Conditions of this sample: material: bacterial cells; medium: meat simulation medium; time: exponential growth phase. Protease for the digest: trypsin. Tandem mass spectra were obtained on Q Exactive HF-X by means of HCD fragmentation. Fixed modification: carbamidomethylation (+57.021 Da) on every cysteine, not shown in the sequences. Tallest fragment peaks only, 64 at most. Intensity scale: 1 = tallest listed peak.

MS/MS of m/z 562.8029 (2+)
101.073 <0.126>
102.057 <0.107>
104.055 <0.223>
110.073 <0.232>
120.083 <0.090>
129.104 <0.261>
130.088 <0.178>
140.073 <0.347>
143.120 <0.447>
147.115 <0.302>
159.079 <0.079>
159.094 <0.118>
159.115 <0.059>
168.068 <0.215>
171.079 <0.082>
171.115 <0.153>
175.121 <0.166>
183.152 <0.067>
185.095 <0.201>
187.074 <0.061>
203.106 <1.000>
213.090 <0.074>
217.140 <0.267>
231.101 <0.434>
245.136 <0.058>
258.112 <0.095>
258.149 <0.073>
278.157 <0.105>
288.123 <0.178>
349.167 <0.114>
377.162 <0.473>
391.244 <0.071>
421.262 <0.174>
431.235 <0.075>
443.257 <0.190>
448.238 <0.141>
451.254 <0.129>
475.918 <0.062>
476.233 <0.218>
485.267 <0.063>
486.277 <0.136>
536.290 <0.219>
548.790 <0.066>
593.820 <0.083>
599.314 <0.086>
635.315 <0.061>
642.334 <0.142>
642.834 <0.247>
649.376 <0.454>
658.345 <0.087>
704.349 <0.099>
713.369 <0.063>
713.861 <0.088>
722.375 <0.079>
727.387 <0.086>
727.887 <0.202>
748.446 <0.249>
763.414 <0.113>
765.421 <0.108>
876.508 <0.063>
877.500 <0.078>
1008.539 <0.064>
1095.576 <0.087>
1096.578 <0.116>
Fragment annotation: {"377.162": "b_3", "649.376": "y_5", "748.446": "y_6", "110.073": "immonium H", "536.290": "y_4", "476.233": "b_4", "443.257": "y_7^2+", "421.262": "y_3", "175.121": "y_1", "448.238": "a_4", "101.073": "immonium Q", "349.167": "a_3", "704.349": "b_6", "120.083": "immonium F"}
Best match: [Gln->pyro-Glu]-QQHVIDVFR
Conf.: high, 99%
PTMs: cyclisation to pyroglutamate on the N-terminus
Formula: C51H77N15O14
Monoisotopic mass: 1123.5774 Da
Error: +12.3 ppm
Backbone bonds with an ion: 6 of 8
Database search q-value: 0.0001
Observed mass: 1123.591 Da
Probable co-eluting peptide: TEGISTSMIKEDLMK (3+, m/z 561.63): y_1 147.115, b_2 231.101, y_2 278.157, b_3 288.123, y_3 391.244, y_5 635.315, y_6 763.414